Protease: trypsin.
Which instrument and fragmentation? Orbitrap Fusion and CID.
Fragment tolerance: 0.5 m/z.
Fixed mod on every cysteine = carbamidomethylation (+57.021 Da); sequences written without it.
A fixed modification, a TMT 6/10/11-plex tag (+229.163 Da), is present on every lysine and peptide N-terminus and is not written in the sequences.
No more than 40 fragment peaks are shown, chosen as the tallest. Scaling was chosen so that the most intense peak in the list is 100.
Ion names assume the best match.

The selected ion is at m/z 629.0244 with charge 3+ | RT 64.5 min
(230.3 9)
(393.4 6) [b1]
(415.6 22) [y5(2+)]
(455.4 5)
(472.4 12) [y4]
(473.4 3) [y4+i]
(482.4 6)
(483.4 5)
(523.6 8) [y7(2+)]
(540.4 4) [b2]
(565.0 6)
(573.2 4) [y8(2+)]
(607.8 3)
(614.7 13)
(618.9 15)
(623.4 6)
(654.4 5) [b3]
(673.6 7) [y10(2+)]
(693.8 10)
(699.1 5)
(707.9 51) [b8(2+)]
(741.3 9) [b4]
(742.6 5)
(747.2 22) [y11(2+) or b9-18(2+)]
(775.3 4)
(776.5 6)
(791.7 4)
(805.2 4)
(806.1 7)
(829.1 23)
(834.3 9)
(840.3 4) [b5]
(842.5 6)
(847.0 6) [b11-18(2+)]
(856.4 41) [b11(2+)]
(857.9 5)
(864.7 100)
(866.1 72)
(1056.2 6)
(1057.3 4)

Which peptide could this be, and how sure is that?
YFNSVSEKPVTR, confident, 99%

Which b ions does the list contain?
b1, b2, b3, b4, b5, b8 and b11.

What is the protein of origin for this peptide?
Laminin subunit alpha-1 (LAMA1, P25391), residues 1296 to 1307.

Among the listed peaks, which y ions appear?
y4, y5, y7, y8 and y10.